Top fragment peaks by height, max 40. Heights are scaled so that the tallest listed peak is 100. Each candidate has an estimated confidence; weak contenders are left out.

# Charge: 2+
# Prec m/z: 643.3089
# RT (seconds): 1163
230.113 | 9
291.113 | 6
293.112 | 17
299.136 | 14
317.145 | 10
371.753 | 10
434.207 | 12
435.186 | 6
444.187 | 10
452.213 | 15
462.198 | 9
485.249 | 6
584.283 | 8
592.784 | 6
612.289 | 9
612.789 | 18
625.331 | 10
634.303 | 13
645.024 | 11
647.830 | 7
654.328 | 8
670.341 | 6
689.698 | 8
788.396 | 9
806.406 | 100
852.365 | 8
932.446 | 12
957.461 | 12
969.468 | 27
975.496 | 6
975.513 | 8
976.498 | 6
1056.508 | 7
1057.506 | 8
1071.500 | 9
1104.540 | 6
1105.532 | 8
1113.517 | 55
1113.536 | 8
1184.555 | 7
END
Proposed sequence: TAGSYPRLEEY (almost certain)
Modifications: none | Theoretical neutral mass: 1284.5986 Da | Mass error: +3.6 ppm | Intensity explained: 63% | Backbone bonds with an ion: 7 of 10 | Protein match: Syncollin (Sycn, Q8VCK7) | Precursor neutral mass: 1284.603 Da
Explained peaks: 230.11 = b3 | 293.11 = y2-H2O | 299.14 = b4-H2O | 317.15 = b4 | 462.20 = b5-H2O | 592.78 = y10++ | 625.33 = internal-PRLEE | 634.30 = parent-H2O++ | 788.40 = y6-H2O | 806.41 = y6 | 957.46 = b9-H2O | 969.47 = y7 | 975.50 = b9 | 976.50 = b9 isotope | 1056.51 = y8 | 1057.51 = y8 isotope | 1104.54 = b10 | 1113.52 = y9 | 1184.56 = y10

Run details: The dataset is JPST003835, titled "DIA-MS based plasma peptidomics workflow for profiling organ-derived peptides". Sampled organism(s): Mus musculus. The sample: material: pancreas; extract: endogenous peptide extract. Take into account that no protease digestion was applied to these peptides. Acquired on timsTOF HT.